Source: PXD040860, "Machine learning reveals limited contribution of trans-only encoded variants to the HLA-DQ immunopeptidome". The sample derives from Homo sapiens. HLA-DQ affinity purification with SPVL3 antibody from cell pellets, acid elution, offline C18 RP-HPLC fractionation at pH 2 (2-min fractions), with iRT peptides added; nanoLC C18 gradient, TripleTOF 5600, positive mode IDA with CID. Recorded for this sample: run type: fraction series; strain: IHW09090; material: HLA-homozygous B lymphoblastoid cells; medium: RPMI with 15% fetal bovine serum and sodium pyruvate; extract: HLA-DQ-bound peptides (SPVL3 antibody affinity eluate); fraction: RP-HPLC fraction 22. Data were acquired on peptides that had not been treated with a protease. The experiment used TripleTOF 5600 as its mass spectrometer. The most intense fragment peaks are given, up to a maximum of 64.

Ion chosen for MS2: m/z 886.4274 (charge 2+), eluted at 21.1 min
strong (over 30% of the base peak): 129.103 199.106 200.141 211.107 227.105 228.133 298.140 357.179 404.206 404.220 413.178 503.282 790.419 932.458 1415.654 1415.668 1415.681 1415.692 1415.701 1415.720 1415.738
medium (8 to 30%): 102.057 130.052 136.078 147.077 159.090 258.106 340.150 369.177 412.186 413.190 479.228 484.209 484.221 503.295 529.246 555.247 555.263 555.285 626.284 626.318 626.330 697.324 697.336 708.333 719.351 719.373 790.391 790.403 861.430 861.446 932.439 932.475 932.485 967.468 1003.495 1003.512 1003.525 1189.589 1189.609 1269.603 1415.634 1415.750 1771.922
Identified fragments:
y1-NH3 130.052
y1 147.077
imm W 159.090
a2 200.141
b2-NH3 211.107
b2 228.133
y2-H2O 258.106
b3-NH3 340.150
b3 357.179
y3 404.220
internal PEWA 484.221
y4 503.282
y13++ 708.333
y6 719.351
y7 790.391
y8 861.430
y9 932.475
y10 1003.512
y11 1189.589
y13 1415.681
Best hit: NLEPEWAAAASEVKEQ - secure, 99%
Intensity explained: 38%
From protein: Protein disulfide-isomerase A6 (PDIA6, Q15084)
Location: 195-210
Taxon: Homo sapiens
Observed mass: 1770.840 Da
Order not shown by the fragments: N1-L2, P4-E5, S11-E12, K14-E15